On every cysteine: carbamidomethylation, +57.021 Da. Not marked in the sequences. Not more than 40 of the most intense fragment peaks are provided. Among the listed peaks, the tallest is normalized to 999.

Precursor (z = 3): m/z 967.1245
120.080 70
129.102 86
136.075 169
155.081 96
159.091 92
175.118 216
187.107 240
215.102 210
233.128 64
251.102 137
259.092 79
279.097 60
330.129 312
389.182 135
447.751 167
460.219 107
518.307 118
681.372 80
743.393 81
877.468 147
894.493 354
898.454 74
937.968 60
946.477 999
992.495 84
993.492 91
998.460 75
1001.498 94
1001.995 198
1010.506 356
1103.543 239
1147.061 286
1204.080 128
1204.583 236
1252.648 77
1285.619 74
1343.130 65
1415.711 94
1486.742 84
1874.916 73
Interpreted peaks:
- y1+ +R, 175.118
- y4+ +PFV, 518.307
- y5+ +Y, 681.372
- y7+ +GR, 894.493
- y7++, 447.751
- y15++, 946.477
- y16++ +Q, 1010.506
- y17++ +W, 1103.543
- y18++ +S, 1147.061
- y19++ +N, 1204.080
- y20++ +Y, 1285.619
- y21++ +D, 1343.130
- b2+ +AE[Methyl], 215.102
- b3+ +D, 330.129
- y7-NH3+, 877.468
- y8-NH3+, 992.495
- y10-NH3+, 1252.648
- y11-NH3+, 1415.711
- y12-NH3+, 1486.742
- y15-NH3+, 1874.916
- y15-NH3++, 937.968
- y16-H2O++, 1001.498
- y16-NH3++, 1001.995
- a2+, 187.107
- int. DY-CO, 251.102
- int. E[Methyl]D, 259.092
- int. DY, 279.097
- int. QPY, 389.182
- int. PYQA, 460.219
- imm(F), 120.080
- imm(Y), 136.075
- imm(W), 159.091
- y8-NH3+ isotope, 993.492
- y19++ isotope, 1204.583
Possible peptides:
1. AE[Methyl]DYNSWQPYQAYFLDGRYPFVR - 0.90
Modified residues: methylation on E2; Monoisotopic mass: 2898.3402 Da; Precursor error: +4.0 ppm; Cleavages seen: 11 of 22; Measured neutral mass: 2898.352 Da

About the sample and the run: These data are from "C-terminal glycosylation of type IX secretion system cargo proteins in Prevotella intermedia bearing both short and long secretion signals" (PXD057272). organism=Prevotella intermedia ATCC 25611 = DSM 20706. Sample conditions: strain: ATCC 25611; medium: brain-heart infusion and tryptic soy broth with hemin, vitamin K and cysteine; time: 24 h growth. The enzyme used for digestion was trypsin. Instrument: Orbitrap Fusion Lumos.